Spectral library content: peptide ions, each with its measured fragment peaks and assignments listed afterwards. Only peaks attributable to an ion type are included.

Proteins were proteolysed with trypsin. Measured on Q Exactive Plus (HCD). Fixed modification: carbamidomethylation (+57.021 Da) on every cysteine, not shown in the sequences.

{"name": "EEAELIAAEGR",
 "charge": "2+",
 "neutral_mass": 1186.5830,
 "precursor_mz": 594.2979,
 "MZ": [84.045,86.097,102.055,115.086,143.082,158.092,159.076,173.091,175.118,187.071,201.087,215.138,231.097,232.140,241.081,243.132,259.091,302.134,312.118,314.171,330.129,361.182,432.222,441.159,503.257,616.339,729.426,858.475],
 "abundance": [40,100,61,10,6,8,16,9,37,11,83,11,44,47,25,9,31,52,29,9,10,6,19,10,85,62,38,18],
 "annotation": ["E-H2O immonium","L/I immonium","a1","int AA-CO","int AA","y1-NH3","int EG-CO","int EA-CO","y1","int EG","int EA","int EL-CO","a2","y2","b2-H2O","int EL","b2","a3","b3-H2O","int AEL","b3","y3","y4","b4-H2O","y5","y6","y7","y8"]}
Estimated confidence: 99%

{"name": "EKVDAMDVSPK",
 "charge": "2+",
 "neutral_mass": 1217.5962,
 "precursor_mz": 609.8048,
 "MZ": [101.107,102.055,129.102,130.086,147.113,226.155,240.134,244.165,318.111,331.197,339.203,357.212,430.267,545.288,676.332,747.365,862.392,961.465],
 "abundance": [3,3,100,7,13,6,30,27,3,12,5,7,7,4,4,4,10,10],
 "annotation": ["K immonium","a1","y1-H2O","y1-NH3","y1","y2-H2O","b2-H2O","y2","int DAM","y3","b3-H2O","b3","y4","y5","y6","y7","y8","y9"]}
Estimated confidence: 99%

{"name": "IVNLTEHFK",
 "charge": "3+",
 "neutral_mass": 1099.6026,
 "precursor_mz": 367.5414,
 "MZ": [84.045,84.081,86.097,87.056,110.071,120.081,129.102,130.086,147.112,185.164,213.160,214.118,249.097,257.139,267.108,285.134,294.180,431.239,661.327],
 "abundance": [1,6,100,3,15,3,4,3,3,11,2,5,1,1,2,3,3,3,3],
 "annotation": ["E-H2O immonium","K-NH3 immonium","L/I immonium","N immonium","H immonium","F immonium","y1-H2O","y1-NH3","y1","a2","b2","int VN","int EH-H2O","int HF-CO","int EH","int HF","y2","y3","y5"]}
Estimated confidence: 98%